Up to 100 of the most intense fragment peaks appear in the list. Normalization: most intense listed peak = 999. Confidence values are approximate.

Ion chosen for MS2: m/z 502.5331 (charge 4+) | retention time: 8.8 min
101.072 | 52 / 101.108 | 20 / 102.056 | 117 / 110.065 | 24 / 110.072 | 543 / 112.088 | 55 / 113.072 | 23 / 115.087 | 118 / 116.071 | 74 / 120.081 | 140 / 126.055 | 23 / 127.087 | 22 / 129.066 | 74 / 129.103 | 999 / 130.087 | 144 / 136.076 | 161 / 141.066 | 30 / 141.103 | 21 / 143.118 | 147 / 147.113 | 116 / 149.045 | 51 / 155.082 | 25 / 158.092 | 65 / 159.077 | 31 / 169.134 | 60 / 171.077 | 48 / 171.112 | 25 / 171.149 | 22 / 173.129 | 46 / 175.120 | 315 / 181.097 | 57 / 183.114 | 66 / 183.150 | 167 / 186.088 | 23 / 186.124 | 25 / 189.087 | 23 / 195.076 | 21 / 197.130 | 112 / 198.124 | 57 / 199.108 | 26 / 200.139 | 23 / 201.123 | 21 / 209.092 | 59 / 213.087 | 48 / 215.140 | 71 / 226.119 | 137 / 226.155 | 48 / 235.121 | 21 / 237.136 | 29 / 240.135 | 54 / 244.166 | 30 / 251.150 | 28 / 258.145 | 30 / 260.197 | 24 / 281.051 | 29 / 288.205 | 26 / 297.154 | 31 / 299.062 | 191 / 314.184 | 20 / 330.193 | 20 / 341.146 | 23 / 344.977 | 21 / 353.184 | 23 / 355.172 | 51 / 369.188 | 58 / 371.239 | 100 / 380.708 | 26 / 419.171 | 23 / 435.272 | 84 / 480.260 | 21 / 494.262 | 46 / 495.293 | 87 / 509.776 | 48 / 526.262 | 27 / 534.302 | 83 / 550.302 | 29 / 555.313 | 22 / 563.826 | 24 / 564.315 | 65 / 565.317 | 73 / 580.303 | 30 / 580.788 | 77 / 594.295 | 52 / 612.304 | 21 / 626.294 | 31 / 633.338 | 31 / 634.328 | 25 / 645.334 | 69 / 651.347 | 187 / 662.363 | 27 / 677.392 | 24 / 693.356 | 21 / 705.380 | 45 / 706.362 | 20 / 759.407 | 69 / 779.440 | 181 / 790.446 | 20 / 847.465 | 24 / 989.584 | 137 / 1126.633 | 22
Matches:
#1 KANPQDKVHPIKSEFIR - firm, 99%
Modifications: none
Calculated mass: 2006.1061 Da
Mass error: -1.4 ppm
Share of listed intensity explained: 36%
Backbone bonds with an ion: 10 of 16
Protein match: ARF GTPase-activating protein GIT1 (GIT1, Q9Y2X7)
Location: 92-108
Fragment annotation: 110.072 -> H immonium | 175.120 -> y1 | 651.347 -> y5 | 779.440 -> y6 | 120.081 -> F immonium | 989.584 -> y8 | 102.056 -> E immonium | 495.293 -> y8^2+ | 435.272 -> y3 | 565.317 -> y14^3+ | 183.114 -> b2-NH3 | 564.315 -> y4 | 158.092 -> y1-NH3 | 112.088 -> R-NH3 immonium | 101.072 -> Q immonium | 509.776 -> b9^2+ | 297.154 -> b3-NH3 | 633.338 -> y5-H2O | 288.205 -> y2 | 634.328 -> y5-NH3 | 563.826 -> y9^2+ | 847.465 -> y14^2+ | 200.139 -> b2 | 341.146 -> int. PQD | 555.313 -> y9-NH3^2+ | 1126.633 -> y9 | 480.260 -> int. DKVH | 101.108 -> a1 | 790.446 -> y13-NH3^2+ | 314.184 -> b3

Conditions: Sampled organism(s): Homo sapiens. enzyme=trypsin. The data were collected using HCD fragmentation.